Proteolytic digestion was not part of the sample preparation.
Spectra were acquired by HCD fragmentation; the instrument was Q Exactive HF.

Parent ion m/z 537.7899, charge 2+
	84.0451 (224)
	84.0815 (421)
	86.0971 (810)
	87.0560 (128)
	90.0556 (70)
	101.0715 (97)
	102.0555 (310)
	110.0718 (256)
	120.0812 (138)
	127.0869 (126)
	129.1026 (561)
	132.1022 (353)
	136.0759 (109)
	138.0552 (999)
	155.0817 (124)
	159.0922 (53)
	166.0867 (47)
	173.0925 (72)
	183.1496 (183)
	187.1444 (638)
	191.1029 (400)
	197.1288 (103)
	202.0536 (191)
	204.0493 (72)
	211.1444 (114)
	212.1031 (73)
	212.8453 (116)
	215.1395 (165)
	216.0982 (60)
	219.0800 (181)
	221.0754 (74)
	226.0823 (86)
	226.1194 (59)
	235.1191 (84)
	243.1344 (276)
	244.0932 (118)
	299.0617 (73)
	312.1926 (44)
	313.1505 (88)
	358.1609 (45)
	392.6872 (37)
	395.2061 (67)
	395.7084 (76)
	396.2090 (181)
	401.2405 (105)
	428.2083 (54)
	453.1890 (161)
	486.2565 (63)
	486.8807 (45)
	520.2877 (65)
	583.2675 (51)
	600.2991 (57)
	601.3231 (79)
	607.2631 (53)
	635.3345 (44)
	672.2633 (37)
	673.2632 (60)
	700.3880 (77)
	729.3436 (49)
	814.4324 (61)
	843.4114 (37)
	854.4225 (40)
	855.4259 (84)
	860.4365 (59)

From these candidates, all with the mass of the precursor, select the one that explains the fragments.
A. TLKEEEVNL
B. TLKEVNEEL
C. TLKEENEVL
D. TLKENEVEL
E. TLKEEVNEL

Answer: E
For the b and y ions, the match counts are 4 for A, 4 for B, 4 for C, 4 for D and 6 for E.

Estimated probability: 99%
Peaks accounted for:
y1	132.1022
y7	860.4365
b2	215.1395
b5	601.3231
b6	700.3880
b7	814.4324
y2-H2O	243.1344
y3-NH3	358.1609
y7-NH3	843.4114
b2-H2O	197.1288
a2	187.1444
int. KEEV	486.2565
Imm-E-H2O	84.0451
Imm-K-NH3	84.0815
Imm-L/I	86.0971
Imm-N	87.0560
Imm-E	102.0555